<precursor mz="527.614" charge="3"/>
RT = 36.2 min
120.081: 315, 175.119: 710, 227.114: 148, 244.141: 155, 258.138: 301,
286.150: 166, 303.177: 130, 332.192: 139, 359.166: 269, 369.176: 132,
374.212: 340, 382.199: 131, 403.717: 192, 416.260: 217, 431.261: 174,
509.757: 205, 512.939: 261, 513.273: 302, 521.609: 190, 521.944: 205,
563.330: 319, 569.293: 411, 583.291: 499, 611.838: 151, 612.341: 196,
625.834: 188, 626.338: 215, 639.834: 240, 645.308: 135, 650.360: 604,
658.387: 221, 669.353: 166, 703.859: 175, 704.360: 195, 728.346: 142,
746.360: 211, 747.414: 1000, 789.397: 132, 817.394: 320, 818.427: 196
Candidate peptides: {"SRDRFTAPSFIQR": 0.99}
Mods: none | Intensity explained: 74% | Bonds covered: 10 of 12 | From protein: Low-density lipoprotein receptor class A domain-containing protein 4 (LDLRAD4, O15165)
Identified fragments: 747.41: y6, 175.12: y1, 650.36: y5, 583.29: b10(2+), 374.21: y6(2+), 817.39: b7-NH3, 563.33: y4, 120.08: F immonium, 258.14: b4(2+), 359.17: b3, 639.83: b11(2+), 416.26: y3, 746.36: b6-NH3, 521.94: prec-NH3(3+), 509.76: b9(2+), 612.34: y10(2+) M+1, 704.36: b12(2+) M+1, 521.61: prec-H2O(3+), 703.86: b12(2+), 669.35: y11(2+), 286.15: y2-NH3, 244.14: b2, 611.84: y10(2+), 227.11: b2-NH3, 645.31: b5-NH3, 382.20: b6(2+), 303.18: y2

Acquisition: The sample originates from Homo sapiens. The proteins had been digested by trypsin. Fragment ions were generated by HCD.